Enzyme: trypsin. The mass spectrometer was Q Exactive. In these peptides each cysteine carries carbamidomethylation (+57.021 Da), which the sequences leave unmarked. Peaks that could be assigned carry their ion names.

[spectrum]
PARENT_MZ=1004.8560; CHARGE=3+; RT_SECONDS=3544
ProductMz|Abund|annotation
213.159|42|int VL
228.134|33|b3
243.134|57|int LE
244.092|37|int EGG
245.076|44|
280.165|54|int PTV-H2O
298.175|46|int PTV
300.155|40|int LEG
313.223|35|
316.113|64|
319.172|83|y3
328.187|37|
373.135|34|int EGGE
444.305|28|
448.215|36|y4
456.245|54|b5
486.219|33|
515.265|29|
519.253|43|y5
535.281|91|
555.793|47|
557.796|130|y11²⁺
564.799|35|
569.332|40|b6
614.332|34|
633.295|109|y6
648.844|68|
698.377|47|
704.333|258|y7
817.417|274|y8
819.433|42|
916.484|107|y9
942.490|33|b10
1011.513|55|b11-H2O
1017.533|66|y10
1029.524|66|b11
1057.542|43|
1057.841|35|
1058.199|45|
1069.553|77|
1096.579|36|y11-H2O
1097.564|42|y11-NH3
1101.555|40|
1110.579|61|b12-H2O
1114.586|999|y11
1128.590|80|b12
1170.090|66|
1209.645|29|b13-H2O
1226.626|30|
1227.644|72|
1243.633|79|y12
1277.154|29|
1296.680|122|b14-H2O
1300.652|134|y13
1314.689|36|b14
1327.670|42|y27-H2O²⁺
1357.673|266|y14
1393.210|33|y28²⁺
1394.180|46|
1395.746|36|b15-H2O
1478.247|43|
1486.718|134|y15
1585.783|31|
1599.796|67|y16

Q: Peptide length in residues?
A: It has 31 residues.

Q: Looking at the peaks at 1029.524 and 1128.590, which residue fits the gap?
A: The interval measures 99.066 and matches valine (V), residue mass 99.068.

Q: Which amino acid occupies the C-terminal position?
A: Arginine, written R.

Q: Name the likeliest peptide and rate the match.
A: AVGIDLGTTNSVVSVLEGGEPTVIANAEGSR
ID confidence: 99%

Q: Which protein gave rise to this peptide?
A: Chaperone protein DnaK (dnaK, Q0RBC4), residues 4 to 34.

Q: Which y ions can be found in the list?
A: y3, y4, y5, y6, y7, y8, y9, y10, y11, y12, y13, y14, y15, y16 and y28.

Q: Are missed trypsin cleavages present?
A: Zero missed sites.

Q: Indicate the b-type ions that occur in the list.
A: b3, b5, b6, b10, b11, b12 and b14.